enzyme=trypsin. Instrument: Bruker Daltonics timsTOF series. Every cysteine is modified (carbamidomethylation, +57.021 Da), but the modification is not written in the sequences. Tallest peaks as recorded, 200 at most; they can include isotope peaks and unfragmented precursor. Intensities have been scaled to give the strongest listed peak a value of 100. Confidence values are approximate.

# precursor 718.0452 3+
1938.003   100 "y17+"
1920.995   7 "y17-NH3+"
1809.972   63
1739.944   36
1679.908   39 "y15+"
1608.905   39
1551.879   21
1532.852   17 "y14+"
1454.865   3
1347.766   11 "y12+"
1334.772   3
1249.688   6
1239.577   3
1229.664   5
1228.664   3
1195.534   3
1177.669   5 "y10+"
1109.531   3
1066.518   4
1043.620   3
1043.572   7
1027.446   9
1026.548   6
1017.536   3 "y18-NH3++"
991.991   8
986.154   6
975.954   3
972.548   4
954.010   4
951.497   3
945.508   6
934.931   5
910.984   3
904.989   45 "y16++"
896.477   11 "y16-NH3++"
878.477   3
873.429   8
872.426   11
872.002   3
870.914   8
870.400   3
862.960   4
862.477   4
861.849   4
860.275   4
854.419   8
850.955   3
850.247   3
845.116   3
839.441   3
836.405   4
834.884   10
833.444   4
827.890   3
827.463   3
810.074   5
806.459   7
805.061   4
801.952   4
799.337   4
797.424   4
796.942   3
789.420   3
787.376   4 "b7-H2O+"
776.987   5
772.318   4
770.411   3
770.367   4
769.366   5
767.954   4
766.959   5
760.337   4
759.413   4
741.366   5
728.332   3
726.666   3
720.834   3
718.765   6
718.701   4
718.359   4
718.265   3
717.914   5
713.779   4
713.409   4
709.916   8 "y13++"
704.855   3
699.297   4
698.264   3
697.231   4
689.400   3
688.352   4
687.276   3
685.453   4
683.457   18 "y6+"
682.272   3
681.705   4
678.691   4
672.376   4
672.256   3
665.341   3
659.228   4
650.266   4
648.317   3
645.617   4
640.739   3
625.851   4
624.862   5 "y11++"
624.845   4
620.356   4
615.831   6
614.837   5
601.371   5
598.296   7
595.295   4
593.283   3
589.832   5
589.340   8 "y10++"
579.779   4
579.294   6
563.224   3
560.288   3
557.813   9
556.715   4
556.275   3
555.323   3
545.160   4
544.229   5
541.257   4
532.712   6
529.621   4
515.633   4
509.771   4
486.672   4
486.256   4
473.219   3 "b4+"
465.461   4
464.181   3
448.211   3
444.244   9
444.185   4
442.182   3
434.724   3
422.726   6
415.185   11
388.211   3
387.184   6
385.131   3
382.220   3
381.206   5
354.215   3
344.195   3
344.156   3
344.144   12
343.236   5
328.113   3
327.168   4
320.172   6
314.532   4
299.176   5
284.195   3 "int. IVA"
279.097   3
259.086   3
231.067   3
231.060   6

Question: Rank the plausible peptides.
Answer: TIEEFNAVAHELDPIVAKR (secure, 98%)

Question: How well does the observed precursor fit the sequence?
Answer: Calculated m/z 718.0514 implies an error of -8.7 ppm.

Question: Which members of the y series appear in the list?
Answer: y6, y10, y11, y12, y13, y14, y15, y16 and y17.

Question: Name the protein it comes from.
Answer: Galactokinase (galK, P0A6T4, Escherichia coli), residues 246 to 264.